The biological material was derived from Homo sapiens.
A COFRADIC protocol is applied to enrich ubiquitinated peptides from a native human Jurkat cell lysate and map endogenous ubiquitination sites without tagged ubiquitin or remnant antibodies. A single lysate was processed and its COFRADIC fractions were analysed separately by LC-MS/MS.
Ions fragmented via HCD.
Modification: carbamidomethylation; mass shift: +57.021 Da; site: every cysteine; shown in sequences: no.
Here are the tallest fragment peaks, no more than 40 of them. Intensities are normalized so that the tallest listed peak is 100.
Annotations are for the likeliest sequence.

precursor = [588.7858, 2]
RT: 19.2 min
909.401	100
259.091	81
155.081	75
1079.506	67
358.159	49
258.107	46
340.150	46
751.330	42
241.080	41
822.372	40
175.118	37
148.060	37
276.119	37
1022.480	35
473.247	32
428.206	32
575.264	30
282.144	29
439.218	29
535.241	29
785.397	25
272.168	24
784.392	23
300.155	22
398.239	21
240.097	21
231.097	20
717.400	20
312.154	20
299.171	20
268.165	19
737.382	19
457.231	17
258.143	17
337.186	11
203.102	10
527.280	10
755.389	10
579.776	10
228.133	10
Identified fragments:
- 175.118: y1
- 272.168: y2
- 473.247: y4
- 751.330: y6
- 822.372: y7
- 909.401: y8
- 1022.480: y9
- 1079.506: y10
- 155.081: b2
- 268.165: b3
- 337.186: b4-H2O
- 579.776: prec-H2O²⁺
- 258.143: int. GLS
Proposed sequence: PGLSAYDNSPR [0.99]
Share of listed intensity explained: 40%
Bond coverage: 8 of 10
Taxon: Homo sapiens
Order not shown by the fragments: Y6-D7, N8-S9